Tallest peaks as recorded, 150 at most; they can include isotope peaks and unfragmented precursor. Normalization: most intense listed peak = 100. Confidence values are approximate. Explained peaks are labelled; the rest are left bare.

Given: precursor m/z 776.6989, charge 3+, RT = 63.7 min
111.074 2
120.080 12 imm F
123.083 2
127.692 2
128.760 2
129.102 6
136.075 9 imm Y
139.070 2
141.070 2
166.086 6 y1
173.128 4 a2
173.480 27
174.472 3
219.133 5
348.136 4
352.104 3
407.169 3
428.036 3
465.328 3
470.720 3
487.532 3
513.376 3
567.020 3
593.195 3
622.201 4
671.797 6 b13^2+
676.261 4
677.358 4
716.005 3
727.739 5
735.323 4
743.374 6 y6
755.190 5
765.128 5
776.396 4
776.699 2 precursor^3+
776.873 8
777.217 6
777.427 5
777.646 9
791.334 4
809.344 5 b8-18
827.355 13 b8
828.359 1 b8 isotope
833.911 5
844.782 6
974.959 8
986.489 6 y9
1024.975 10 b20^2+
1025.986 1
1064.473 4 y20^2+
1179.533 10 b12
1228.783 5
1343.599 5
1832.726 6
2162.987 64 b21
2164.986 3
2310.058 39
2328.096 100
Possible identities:
  SLEGDHSTPPSAYGSVKAYTNF (90%)
PTMs: none
Error: +1.8 ppm
Bonds covered: 7 of 21
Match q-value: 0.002
Observed mass: 2327.075 Da

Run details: The biological material was derived from Homo sapiens. The sample: run type: fraction series; strain: SK-N-MC expressing HLA-A*02:01; material: cells; health: Ewing sarcoma; treatment: untreated; extract: HLA class I peptides (bb7.2 immunoprecipitation); fraction: 9. Protease treatment was omitted before the peptides were measured. Data acquired on Orbitrap Fusion.